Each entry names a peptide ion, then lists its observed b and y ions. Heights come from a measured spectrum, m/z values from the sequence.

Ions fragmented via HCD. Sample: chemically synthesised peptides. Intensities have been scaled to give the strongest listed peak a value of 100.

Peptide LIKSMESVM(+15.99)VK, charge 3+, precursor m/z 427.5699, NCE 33
MZ=147.11; RelativeIntensity=46; annotation=y1
MZ=227.18; RelativeIntensity=18; annotation=b2
MZ=246.18; RelativeIntensity=31; annotation=y2
MZ=393.22; RelativeIntensity=72; annotation=y3
MZ=442.30; RelativeIntensity=13; annotation=b4
MZ=492.29; RelativeIntensity=24; annotation=y4
MZ=527.77; RelativeIntensity=59; annotation=y9 2+
MZ=573.34; RelativeIntensity=21; annotation=b5
MZ=579.32; RelativeIntensity=86; annotation=y5
MZ=584.31; RelativeIntensity=12; annotation=y10 2+
MZ=708.36; RelativeIntensity=34; annotation=y6
MZ=839.40; RelativeIntensity=20; annotation=y7
MZ=926.43; RelativeIntensity=100; annotation=y8

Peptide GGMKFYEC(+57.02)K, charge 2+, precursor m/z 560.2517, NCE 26
MZ=147.11; RelativeIntensity=26; annotation=y1
MZ=246.09; RelativeIntensity=2; annotation=b3
MZ=307.14; RelativeIntensity=97; annotation=y2
MZ=374.19; RelativeIntensity=12; annotation=b4
MZ=436.19; RelativeIntensity=13; annotation=y3
MZ=437.71; RelativeIntensity=32; annotation=y6 2+
MZ=503.23; RelativeIntensity=27; annotation=y7 2+
MZ=521.25; RelativeIntensity=24; annotation=b5
MZ=531.74; RelativeIntensity=12; annotation=y8 2+
MZ=599.25; RelativeIntensity=39; annotation=y4
MZ=684.32; RelativeIntensity=14; annotation=b6
MZ=746.32; RelativeIntensity=100; annotation=y5
MZ=813.36; RelativeIntensity=62; annotation=b7
MZ=874.41; RelativeIntensity=32; annotation=y6
MZ=973.39; RelativeIntensity=22; annotation=b8

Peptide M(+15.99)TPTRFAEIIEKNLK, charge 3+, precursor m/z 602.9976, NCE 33
MZ=147.11; RelativeIntensity=15; annotation=y1
MZ=249.09; RelativeIntensity=23; annotation=b2
MZ=260.20; RelativeIntensity=6; annotation=y2
MZ=372.73; RelativeIntensity=11; annotation=y6 2+
MZ=374.24; RelativeIntensity=12; annotation=y3
MZ=375.68; RelativeIntensity=1; annotation=b6 2+
MZ=429.28; RelativeIntensity=10; annotation=y7 2+
MZ=475.72; RelativeIntensity=6; annotation=b8 2+
MZ=493.80; RelativeIntensity=2; annotation=y8 2+
MZ=502.33; RelativeIntensity=13; annotation=y4
MZ=532.27; RelativeIntensity=1; annotation=b9 2+
MZ=602.85; RelativeIntensity=19; annotation=y10 2+
MZ=631.38; RelativeIntensity=29; annotation=y5
MZ=680.90; RelativeIntensity=1; annotation=y11 2+
MZ=731.42; RelativeIntensity=5; annotation=y12 2+
MZ=744.46; RelativeIntensity=27; annotation=y6
MZ=774.40; RelativeIntensity=1; annotation=b13 2+
MZ=779.95; RelativeIntensity=100; annotation=y13 2+
MZ=821.40; RelativeIntensity=2; annotation=b7
MZ=830.48; RelativeIntensity=8; annotation=y14 2+
MZ=857.55; RelativeIntensity=7; annotation=y7
MZ=950.44; RelativeIntensity=19; annotation=b8
MZ=986.59; RelativeIntensity=3; annotation=y8
MZ=1063.52; RelativeIntensity=6; annotation=b9

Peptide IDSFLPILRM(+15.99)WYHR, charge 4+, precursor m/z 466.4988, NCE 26
MZ=175.12; RelativeIntensity=2; annotation=y1
MZ=229.12; RelativeIntensity=9; annotation=b2
MZ=312.18; RelativeIntensity=1; annotation=y2
MZ=316.15; RelativeIntensity=2; annotation=b3
MZ=429.90; RelativeIntensity=21; annotation=y9 3+
MZ=463.22; RelativeIntensity=4; annotation=b4
MZ=467.59; RelativeIntensity=4; annotation=y10 3+
MZ=482.73; RelativeIntensity=1; annotation=y6 2+
MZ=539.27; RelativeIntensity=8; annotation=y7 2+
MZ=595.82; RelativeIntensity=6; annotation=y8 2+
MZ=644.34; RelativeIntensity=100; annotation=y9 2+
MZ=700.88; RelativeIntensity=20; annotation=y10 2+
MZ=774.42; RelativeIntensity=10; annotation=y11 2+

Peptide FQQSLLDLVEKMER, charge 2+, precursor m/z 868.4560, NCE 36
MZ=175.12; RelativeIntensity=59; annotation=y1
MZ=276.13; RelativeIntensity=90; annotation=b2
MZ=304.16; RelativeIntensity=6; annotation=y2
MZ=404.19; RelativeIntensity=13; annotation=b3
MZ=435.20; RelativeIntensity=13; annotation=y3
MZ=563.30; RelativeIntensity=40; annotation=y4
MZ=692.34; RelativeIntensity=40; annotation=y5
MZ=791.41; RelativeIntensity=54; annotation=y6
MZ=904.49; RelativeIntensity=90; annotation=y7
MZ=1019.52; RelativeIntensity=100; annotation=y8
MZ=1132.60; RelativeIntensity=99; annotation=y9
MZ=1245.69; RelativeIntensity=34; annotation=y10
MZ=1332.72; RelativeIntensity=90; annotation=y11
MZ=1460.78; RelativeIntensity=33; annotation=y12

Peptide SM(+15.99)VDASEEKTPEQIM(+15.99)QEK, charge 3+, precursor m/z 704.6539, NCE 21
MZ=235.07; RelativeIntensity=53; annotation=b2
MZ=334.14; RelativeIntensity=19; annotation=b3
MZ=449.17; RelativeIntensity=8; annotation=b4
MZ=509.75; RelativeIntensity=17; annotation=y8 2+
MZ=520.21; RelativeIntensity=8; annotation=b5
MZ=547.74; RelativeIntensity=8; annotation=b10 2+
MZ=551.25; RelativeIntensity=3; annotation=y4
MZ=560.27; RelativeIntensity=6; annotation=y9 2+
MZ=624.32; RelativeIntensity=3; annotation=y10 2+
MZ=688.84; RelativeIntensity=8; annotation=y11 2+
MZ=753.36; RelativeIntensity=8; annotation=y12 2+
MZ=796.88; RelativeIntensity=31; annotation=y13 2+
MZ=832.40; RelativeIntensity=25; annotation=y14 2+
MZ=889.91; RelativeIntensity=67; annotation=y15 2+
MZ=939.44; RelativeIntensity=100; annotation=y16 2+
MZ=1018.49; RelativeIntensity=11; annotation=y8
MZ=1094.47; RelativeIntensity=6; annotation=b10

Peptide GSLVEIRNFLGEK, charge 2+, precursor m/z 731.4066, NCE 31
MZ=145.06; RelativeIntensity=4; annotation=b2
MZ=147.11; RelativeIntensity=68; annotation=y1
MZ=258.14; RelativeIntensity=63; annotation=b3
MZ=276.16; RelativeIntensity=24; annotation=y2
MZ=333.18; RelativeIntensity=100; annotation=y3
MZ=357.21; RelativeIntensity=20; annotation=b4
MZ=435.25; RelativeIntensity=2; annotation=b8 2+
MZ=446.26; RelativeIntensity=29; annotation=y4
MZ=486.26; RelativeIntensity=13; annotation=b5
MZ=488.78; RelativeIntensity=16; annotation=y8 2+
MZ=508.78; RelativeIntensity=3; annotation=b9 2+
MZ=553.30; RelativeIntensity=19; annotation=y9 2+
MZ=593.33; RelativeIntensity=7; annotation=y5
MZ=593.83; RelativeIntensity=3; annotation=b11 2+
MZ=599.34; RelativeIntensity=3; annotation=b6
MZ=602.84; RelativeIntensity=40; annotation=y10 2+
MZ=659.38; RelativeIntensity=33; annotation=y11 2+
MZ=702.90; RelativeIntensity=16; annotation=y12 2+
MZ=707.37; RelativeIntensity=12; annotation=y6
MZ=755.44; RelativeIntensity=13; annotation=b7
MZ=863.47; RelativeIntensity=26; annotation=y7
MZ=869.48; RelativeIntensity=14; annotation=b8
MZ=976.56; RelativeIntensity=31; annotation=y8
MZ=1016.55; RelativeIntensity=27; annotation=b9
MZ=1105.60; RelativeIntensity=62; annotation=y9
MZ=1129.64; RelativeIntensity=56; annotation=b10
MZ=1186.66; RelativeIntensity=35; annotation=b11
MZ=1204.67; RelativeIntensity=27; annotation=y10
MZ=1315.70; RelativeIntensity=47; annotation=b12
MZ=1317.75; RelativeIntensity=3; annotation=y11

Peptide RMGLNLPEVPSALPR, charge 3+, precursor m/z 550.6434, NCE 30
MZ=175.12; RelativeIntensity=5; annotation=y1
MZ=272.17; RelativeIntensity=4; annotation=y2
MZ=320.69; RelativeIntensity=43; annotation=y6 2+
MZ=343.19; RelativeIntensity=3; annotation=b6 2+
MZ=370.23; RelativeIntensity=2; annotation=y7 2+
MZ=385.26; RelativeIntensity=2; annotation=y3
MZ=391.72; RelativeIntensity=3; annotation=b7 2+
MZ=456.29; RelativeIntensity=8; annotation=y4
MZ=458.25; RelativeIntensity=2; annotation=b4
MZ=483.27; RelativeIntensity=5; annotation=y9 2+
MZ=543.32; RelativeIntensity=21; annotation=y5
MZ=572.30; RelativeIntensity=20; annotation=b5
MZ=640.38; RelativeIntensity=100; annotation=y6
MZ=685.38; RelativeIntensity=41; annotation=b6
MZ=739.45; RelativeIntensity=8; annotation=y7
MZ=868.49; RelativeIntensity=4; annotation=y8
MZ=911.48; RelativeIntensity=56; annotation=b8
MZ=965.54; RelativeIntensity=9; annotation=y9
MZ=1010.55; RelativeIntensity=18; annotation=b9